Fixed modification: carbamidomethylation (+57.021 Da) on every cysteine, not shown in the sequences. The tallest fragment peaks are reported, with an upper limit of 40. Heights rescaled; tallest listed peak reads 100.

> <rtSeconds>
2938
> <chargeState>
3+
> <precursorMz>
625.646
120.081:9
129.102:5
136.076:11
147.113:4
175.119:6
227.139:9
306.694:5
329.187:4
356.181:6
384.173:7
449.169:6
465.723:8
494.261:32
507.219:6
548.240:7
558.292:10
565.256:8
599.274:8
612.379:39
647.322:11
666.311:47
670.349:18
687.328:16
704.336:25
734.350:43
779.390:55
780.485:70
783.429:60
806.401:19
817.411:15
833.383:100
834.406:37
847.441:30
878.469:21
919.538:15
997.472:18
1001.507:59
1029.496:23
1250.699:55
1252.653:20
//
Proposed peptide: KAQTEEFYVITW(diox)EAK - probable
Calculated monoisotopic mass: 1873.9098 Da
Matched intensity: 30%
Backbone bonds with an ion: 8 of 14
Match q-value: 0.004
Protein: Photosystem I reaction center subunit II, chloroplastic (psaD, Q39615)
Location: 77-91
Taxon: Chlamydomonas reinhardtii
Ion assignments: [(120.081, "Imm-F"), (129.102, "y1-H2O"), (136.076, "Imm-Y"), (147.113, "y1"), (329.187, "y3-H2O"), (449.169, "internal TW(diox)E"), (548.240, "y4-NH3"), (558.292, "b5"), (565.256, "y4"), (647.322, "b11-NH3²⁺"), (666.311, "y5"), (687.328, "b6"), (779.390, "y6"), (806.401, "a7"), (834.406, "b7"), (878.469, "y7"), (997.472, "b8")]

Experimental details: Species sampled: Chlamydomonas reinhardtii. Peptides were produced with trypsin as the protease. These spectra were measured on Q Exactive HF.